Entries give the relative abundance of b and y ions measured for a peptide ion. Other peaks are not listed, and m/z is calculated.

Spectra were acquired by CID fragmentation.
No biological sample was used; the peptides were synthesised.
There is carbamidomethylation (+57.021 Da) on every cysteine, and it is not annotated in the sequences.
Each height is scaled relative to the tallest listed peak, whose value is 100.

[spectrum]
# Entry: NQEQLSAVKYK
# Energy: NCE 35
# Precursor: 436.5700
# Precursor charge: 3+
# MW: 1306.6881
#m/z;Int.;label
695.4086;4;y6
608.3766;4;y5
597.3299;12;y10++
533.3006;100;y9++
500.2100;4;b4
468.7793;16;y8++
404.7500;16;y7++
348.2080;10;y6++
304.6920;4;y5++
243.1088;12;b2

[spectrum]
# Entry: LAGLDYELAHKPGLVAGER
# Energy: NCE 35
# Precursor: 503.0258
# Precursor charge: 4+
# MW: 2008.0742
#m/z;Int.;label
633.3243;29;b6
608.9916;100;y17+++
589.9844;1;y16+++
552.2898;6;y15+++
513.9474;3;y14+++
185.1284;3;b2

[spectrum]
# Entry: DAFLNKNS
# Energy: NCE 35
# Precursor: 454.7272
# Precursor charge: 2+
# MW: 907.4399
#m/z;Int.;label
803.4046;46;b7
722.3832;62;y6
689.3617;31;b6
575.3148;100;y5
561.2667;15;b5
462.2307;46;y4
402.2060;62;b7++
361.6952;62;y6++
348.1878;15;y3
334.1397;92;b3
220.0928;8;y2
187.0713;38;b2

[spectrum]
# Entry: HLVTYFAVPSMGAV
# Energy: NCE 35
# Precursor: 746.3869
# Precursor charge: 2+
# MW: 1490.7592
#m/z;Int.;label
1246.6289;2;b11
931.5036;100;b8
878.4440;2;y9
832.4352;7;b7
761.3981;2;b6
731.3756;3;y8
687.8474;19;b13++
660.3385;6;y7
652.3288;6;b12++
614.3297;5;b5
561.2701;93;y6
558.2979;1;b10++

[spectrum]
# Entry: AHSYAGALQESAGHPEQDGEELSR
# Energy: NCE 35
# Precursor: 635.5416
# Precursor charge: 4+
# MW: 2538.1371
#m/z;Int.;label
1082.9619;3;b21++
1018.4407;4;b20++
953.9194;4;b19++
941.4323;2;y17++
925.4086;5;b18++
899.4370;5;b9
884.8903;46;y16++
867.8951;13;b17++
823.3740;3;y23+++
820.8610;100;y15++
805.3687;5;y7
803.8658;5;b16++
789.0157;1;b23+++
771.3784;32;b8
760.0051;3;b22+++
756.3397;90;y14++
748.6769;3;y21+++
722.3104;7;b21+++
712.8237;33;y13++
690.3417;7;y6
679.2962;8;b20+++
677.3051;58;y12++
670.6435;1;y19+++
658.2944;55;b7
648.7944;3;y11++
627.9573;14;y17+++
622.2888;15;b13++
617.2748;6;b18+++
593.7780;18;b12++
590.2626;13;y16+++
587.2573;3;b6
580.2650;8;y10++
578.9326;4;b17+++
558.2595;14;b11++
547.5764;4;y15+++
531.7385;1;y9++
530.2358;3;b5
514.7434;43;b10++
504.2776;14;y4
467.2173;2;y8++
459.1987;2;b4
450.2221;27;b9++
403.1880;2;y7++
386.1928;24;b8++
375.2350;8;y3
329.6508;5;b7++
262.1510;4;y2
209.1033;1;b2

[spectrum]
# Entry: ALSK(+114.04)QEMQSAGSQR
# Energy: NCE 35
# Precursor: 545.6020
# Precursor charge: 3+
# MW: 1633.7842
#m/z;Int.;label
902.4400;3;b7
771.3995;4;b6
733.3588;9;y7
730.8436;1;b13++
725.8388;100;y12++
682.3228;7;y11++
642.3569;4;b5
623.2982;2;b11++
605.3002;28;y6
594.7875;22;b10++
561.2538;5;y10++
559.2690;6;b9++
518.2681;17;y5
515.7529;20;b8++
514.2984;3;b4
497.2245;4;y9++
451.7237;5;b7++
447.2310;43;y4
432.7032;5;y8++
390.2096;4;y3
367.1830;3;y7++
303.1775;3;y2
272.1605;2;b3
259.6377;2;y5++
185.1284;6;b2

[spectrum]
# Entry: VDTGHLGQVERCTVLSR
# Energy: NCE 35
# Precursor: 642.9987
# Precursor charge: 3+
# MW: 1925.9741
#m/z;Int.;label
1036.5059;2;b10
914.4601;16;y16++
856.9467;52;y15++
833.4225;2;b15++
808.3948;2;b8
806.4229;39;y14++
777.9121;32;y13++
776.8805;5;b14++
735.3818;4;y6
727.3463;4;b13++
709.3826;79;y12++
652.8406;100;y11++
624.3299;14;y10++
623.3148;18;b6
596.8071;4;b11++
575.3511;4;y5
560.3006;9;y9++
510.2307;12;b5
474.3035;2;y4
446.2451;11;y7++
404.7010;2;b8++
375.2350;4;y3
215.1026;2;b2

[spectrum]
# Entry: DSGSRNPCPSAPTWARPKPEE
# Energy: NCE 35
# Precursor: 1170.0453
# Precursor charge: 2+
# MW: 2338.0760
#m/z;Int.;label
1837.8398;1;b17
1836.8698;3;y16
1722.8268;10;y15
1584.6859;1;b15
1465.7434;6;y13
1281.6586;2;y11
1210.6215;6;y10
1129.4691;4;b11
1113.5687;54;y9
1112.5319;100;y20++
1096.5187;21;b20++
1069.0159;4;y19++
1040.5051;4;y18++
1031.9974;2;b19++
1012.5211;2;y8
996.9891;2;y17++
983.4711;4;b18++
874.3472;1;b8
870.8972;4;b16++
861.9171;2;y15++
826.4418;1;y7
813.3907;3;y14++
617.2638;3;b6
599.3035;2;y5
503.2209;2;b5
502.2508;1;y4